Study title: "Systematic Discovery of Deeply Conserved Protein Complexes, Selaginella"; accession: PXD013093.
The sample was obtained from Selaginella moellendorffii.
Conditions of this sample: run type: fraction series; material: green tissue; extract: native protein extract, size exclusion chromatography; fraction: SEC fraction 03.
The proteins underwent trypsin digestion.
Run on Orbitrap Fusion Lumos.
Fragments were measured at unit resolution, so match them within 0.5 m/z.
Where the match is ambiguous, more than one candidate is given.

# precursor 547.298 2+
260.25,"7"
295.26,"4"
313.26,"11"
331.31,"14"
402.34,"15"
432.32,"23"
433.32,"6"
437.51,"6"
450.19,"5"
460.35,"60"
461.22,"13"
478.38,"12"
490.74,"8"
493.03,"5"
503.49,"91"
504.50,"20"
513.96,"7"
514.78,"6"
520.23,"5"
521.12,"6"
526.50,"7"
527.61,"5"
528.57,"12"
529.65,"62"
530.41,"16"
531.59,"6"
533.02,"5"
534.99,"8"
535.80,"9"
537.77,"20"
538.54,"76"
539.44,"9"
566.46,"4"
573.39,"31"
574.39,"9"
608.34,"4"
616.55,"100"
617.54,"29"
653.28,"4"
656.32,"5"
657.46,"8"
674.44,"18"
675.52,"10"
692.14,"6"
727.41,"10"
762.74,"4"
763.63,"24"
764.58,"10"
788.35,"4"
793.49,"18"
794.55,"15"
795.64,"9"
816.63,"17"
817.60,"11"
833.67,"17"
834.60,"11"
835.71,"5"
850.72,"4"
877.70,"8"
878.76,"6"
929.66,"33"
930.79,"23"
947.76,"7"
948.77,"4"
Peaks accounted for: {"y2 +IK": 260.25, "y4 +AA": 402.34, "y5 +T": 503.49, "y6 +L": 616.55, "y7 +F": 763.63, "y8 +N": 877.70, "b4": 478.38, "b3-H2O": 313.26, "b4-H2O": 460.35, "b5-H2O": 573.39, "b6-H2O": 674.44, "b8-H2O": 816.63, "b9-H2O": 929.66, "b3 or y3": 331.31, "p-H2O++": 538.54, "y5 isotope": 504.50, "y6 isotope": 617.54, "b6-H2O isotope": 675.52, "y7 isotope": 764.58, "b8-H2O isotope": 817.60, "y8 isotope": 878.76, "b9-H2O isotope": 930.79}
Match: ESNFLTAAIK [99%]
PTMs: none; Elemental formula: C49H80N12O16; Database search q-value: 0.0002; From protein: Lipoxygenase (LOX6, D8SDE9)